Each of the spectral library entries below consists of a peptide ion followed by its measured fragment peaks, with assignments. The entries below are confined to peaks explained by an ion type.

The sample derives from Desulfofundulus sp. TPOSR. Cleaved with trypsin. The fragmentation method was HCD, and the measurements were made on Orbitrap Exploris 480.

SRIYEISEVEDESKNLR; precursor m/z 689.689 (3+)
102.055 65 Imm-E
136.076 6 Imm-Y
175.119 17 y1
201.124 9 internal-IS
227.115 9 b2-NH3
229.119 8 internal-EV
245.077 7 internal-ED
288.204 7 y2
309.192 11 y5++
364.708 13 y6-H2O++
373.713 6 y6++
402.248 22 y3
416.222 16 b7-H2O++
425.228 15 b7++
431.226 25 y7++
480.744 15 b8-H2O++
481.246 16 b8-H2O++ M+1
486.743 12 y8-H2O++
489.751 6 b8++
490.250 7 b8++ M+1
495.748 17 y8++
530.343 16 y4
545.282 23 y9++
545.784 26 y9++ M+1
601.296 6 y10-NH3++
609.807 6 y10++
610.306 8 y10++ M+1
617.375 46 y5
684.017 33 p-NH3+++
746.418 36 y6
831.439 25 b7-H2O
843.435 6 y7-H2O
847.401 6 y14-NH3++
849.449 33 b7
861.446 74 y7
950.496 14 a8
972.478 17 y8-H2O
978.493 100 b8
990.488 88 y8
1049.559 6 a9
1050.569 6 a9 M+1
1077.561 22 b9
1078.563 23 b9 M+1
1089.557 30 y9
1090.560 30 y9 M+1
1206.606 10 b10
1207.608 13 b10 M+1
1218.597 12 y10
1219.600 15 y10 M+1
1321.639 13 b11
Confidence: secure